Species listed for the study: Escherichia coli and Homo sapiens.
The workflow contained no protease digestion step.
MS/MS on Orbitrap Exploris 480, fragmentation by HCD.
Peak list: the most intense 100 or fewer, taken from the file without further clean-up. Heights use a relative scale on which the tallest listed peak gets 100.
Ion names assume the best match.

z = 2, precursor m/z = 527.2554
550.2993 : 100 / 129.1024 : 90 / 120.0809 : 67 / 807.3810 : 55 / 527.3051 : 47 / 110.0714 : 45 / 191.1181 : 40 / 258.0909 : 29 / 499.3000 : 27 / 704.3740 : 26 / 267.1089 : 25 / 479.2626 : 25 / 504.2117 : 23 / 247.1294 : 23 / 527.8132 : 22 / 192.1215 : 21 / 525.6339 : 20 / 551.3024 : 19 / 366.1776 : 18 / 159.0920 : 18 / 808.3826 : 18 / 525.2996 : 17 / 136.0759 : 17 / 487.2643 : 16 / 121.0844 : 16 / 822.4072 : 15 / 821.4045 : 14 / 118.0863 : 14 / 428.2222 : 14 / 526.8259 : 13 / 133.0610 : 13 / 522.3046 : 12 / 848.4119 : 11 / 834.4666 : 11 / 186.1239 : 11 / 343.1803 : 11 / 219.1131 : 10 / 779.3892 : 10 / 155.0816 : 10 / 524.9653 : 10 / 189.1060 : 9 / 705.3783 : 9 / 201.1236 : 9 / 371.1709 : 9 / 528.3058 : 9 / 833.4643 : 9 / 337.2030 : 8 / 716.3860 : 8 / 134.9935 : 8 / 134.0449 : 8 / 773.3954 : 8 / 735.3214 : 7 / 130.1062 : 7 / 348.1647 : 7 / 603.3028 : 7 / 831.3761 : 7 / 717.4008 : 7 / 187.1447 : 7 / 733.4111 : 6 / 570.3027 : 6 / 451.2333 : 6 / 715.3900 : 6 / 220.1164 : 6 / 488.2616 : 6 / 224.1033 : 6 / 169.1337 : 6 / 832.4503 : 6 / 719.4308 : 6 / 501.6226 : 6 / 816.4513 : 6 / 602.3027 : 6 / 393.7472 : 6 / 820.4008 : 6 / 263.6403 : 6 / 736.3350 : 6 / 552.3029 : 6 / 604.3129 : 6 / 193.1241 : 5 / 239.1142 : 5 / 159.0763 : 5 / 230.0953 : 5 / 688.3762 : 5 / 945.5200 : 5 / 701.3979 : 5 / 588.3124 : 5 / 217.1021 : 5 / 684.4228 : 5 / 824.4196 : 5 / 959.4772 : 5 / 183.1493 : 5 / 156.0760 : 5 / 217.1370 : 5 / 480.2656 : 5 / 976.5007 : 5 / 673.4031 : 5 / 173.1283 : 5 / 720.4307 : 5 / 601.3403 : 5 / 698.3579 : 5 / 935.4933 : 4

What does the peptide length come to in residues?
Its length is 10 residues.

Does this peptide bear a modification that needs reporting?
No, none.

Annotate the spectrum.
y1 = 134.0449, y2 = 247.1294, y5 = 504.2117, b2 = 267.1089, b3 = 366.1776, b4 = 479.2626, b5 = 550.2993, b7 = 704.3740, b8 = 807.3810, b3-H2O = 348.1647, a2 = 239.1142, a5 = 522.3046, a8 = 779.3892, internal-PGC = 258.0909, imm H = 110.0714, b4 isotope = 480.2656, b5 isotope = 551.3024, b5 2nd isotope = 552.3029, b7 isotope = 705.3783, b8 isotope = 808.3826

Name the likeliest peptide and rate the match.
HEVLAPGCLD, probability 99%
Apparently also in the isolation window: SRDKTIIMWKLTRDETN, 4+, precursor 527.53. Ions: y1 = 133.0610, b4 = 487.2643, b5 = 588.3124, b6 = 701.3979, y7 = 848.4119, b8 = 945.5200, y8 = 976.5007